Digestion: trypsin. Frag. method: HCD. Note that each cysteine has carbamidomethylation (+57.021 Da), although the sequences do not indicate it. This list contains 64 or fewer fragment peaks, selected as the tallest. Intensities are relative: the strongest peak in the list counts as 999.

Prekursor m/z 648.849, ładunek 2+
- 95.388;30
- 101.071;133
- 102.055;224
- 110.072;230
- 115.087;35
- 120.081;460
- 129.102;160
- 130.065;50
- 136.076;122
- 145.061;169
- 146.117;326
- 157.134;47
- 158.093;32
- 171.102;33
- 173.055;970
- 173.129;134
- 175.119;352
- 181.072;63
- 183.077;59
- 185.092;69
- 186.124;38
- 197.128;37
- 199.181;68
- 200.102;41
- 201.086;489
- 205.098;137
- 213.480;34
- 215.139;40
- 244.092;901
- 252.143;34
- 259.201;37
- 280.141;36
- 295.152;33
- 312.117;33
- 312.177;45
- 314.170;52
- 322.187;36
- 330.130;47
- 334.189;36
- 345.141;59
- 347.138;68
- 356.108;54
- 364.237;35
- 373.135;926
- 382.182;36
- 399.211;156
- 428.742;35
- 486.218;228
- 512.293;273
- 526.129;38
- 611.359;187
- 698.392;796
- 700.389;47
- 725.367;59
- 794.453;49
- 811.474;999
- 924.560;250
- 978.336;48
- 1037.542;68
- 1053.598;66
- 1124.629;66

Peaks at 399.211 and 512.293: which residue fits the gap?
A residue mass of 113.084, that of leucine or isoleucine (L/I), matches the observed gap of 113.082.

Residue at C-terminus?
R, arginine.

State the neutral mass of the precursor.
1295.683 Da = 2 × (m/z − 1.00728).

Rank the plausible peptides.
[+43.0058]-EAEILSVLSHR [0.99]

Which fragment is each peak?
102.055 -> imm. E | 110.072 -> imm. H | 145.061 -> a1 | 158.093 -> y1-NH3 | 173.055 -> b1 | 175.119 -> y1 | 183.077 -> internal-AE-H2O | 201.086 -> internal-AE | 244.092 -> b2 | 295.152 -> y2-NH3 | 312.177 -> y2 | 314.170 -> internal-AEI | 345.141 -> a3 | 373.135 -> b3 | 382.182 -> y3-NH3 | 399.211 -> y3 | 486.218 -> b4 | 512.293 -> y4 | 611.359 -> y5 | 698.392 -> y6 | 794.453 -> y7-NH3 | 811.474 -> y7 | 924.560 -> y8 | 1053.598 -> y9 | 1124.629 -> y10